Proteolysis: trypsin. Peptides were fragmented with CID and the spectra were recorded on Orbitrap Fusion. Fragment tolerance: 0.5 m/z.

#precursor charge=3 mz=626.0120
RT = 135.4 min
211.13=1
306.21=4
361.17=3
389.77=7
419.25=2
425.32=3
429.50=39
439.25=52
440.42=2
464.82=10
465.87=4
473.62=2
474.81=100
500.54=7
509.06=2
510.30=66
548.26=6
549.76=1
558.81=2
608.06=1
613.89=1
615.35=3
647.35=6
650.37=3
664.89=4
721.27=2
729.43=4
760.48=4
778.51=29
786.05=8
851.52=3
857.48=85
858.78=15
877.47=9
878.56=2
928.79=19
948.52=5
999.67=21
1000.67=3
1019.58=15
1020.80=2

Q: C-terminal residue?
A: R, that is, arginine.

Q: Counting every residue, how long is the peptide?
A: Its length is 16 residues.

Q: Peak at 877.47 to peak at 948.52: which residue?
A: The residue mass of alanine (A) is 71.04, which matches the gap of 71.05.

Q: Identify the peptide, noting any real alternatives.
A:
- [+229.1629]-AYGEAGVAAPLVELMR (99%)

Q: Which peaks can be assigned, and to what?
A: 474.81 is b8^2+ | 857.48 is y7 | 510.30 is b9^2+ | 439.25 is b7^2+ | 429.50 is y7^2+ | 778.51 is b6 | 999.67 is y9 | 1019.58 is b9 | 464.82 is y8^2+ | 877.47 is b7 | 786.05 is b14^2+ | 500.54 is y9^2+ | 389.77 is b6^2+ | 647.35 is y5 | 548.26 is y4 | 948.52 is b8 | 306.21 is y2 | 664.89 is b12^2+ | 760.48 is y6 | 729.43 is b13^2+ | 650.37 is b4 | 851.52 is b15^2+ | 615.35 is b11^2+ | 1000.67 is y9 iso1 | 419.25 is y3 | 878.56 is b7 iso1

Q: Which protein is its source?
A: Uncharacterized protein (PAPYR_9225, A0ABQ8UDK3), residues 511 to 526.

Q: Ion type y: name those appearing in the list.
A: y2, y3, y4, y5, y6, y7, y8 and y9.

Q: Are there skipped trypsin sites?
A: The peptide contains none.

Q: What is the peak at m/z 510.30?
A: The signal at m/z 510.30 corresponds to b9^2+, namely the first 9 residues (AYGEAGVAA), charge 2+.